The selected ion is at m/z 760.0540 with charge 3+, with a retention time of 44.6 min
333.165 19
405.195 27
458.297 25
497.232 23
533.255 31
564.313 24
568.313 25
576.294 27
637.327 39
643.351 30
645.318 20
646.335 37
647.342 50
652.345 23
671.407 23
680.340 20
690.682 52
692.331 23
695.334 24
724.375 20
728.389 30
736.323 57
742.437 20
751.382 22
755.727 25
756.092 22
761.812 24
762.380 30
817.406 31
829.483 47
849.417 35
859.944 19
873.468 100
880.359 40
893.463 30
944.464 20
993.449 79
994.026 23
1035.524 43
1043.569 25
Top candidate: DKEDTFSGLLADLNLIQEEK [high, 90%]
Elemental formula: C99H160N24O37
Calculated monoisotopic mass: 2277.1376 Da
Mass error: +1.1 ppm
Bond coverage: 7 of 19
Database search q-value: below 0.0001
Order not shown by the fragments: D1-F6, S7-G8, L10-L13, N14-L15, E18-K20
Assigned peaks:
- y3, 405.195
- b9^2+, 497.232
- y4, 533.255
- y11^2+, 643.351
- y5, 646.335
- b6, 736.323
- y7, 873.468
- b8, 880.359
- b9, 993.449

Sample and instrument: Biological source: Flavobacterium sp. F52. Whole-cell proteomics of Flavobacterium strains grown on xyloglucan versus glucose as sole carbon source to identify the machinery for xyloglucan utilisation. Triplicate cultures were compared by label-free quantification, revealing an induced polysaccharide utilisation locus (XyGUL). Recorded for this sample: strain: DSM2064 (UW101); material: whole cells; medium: minimal A medium with xyloglucan. Digestion was done with trypsin. Spectrometer: Orbitrap Fusion.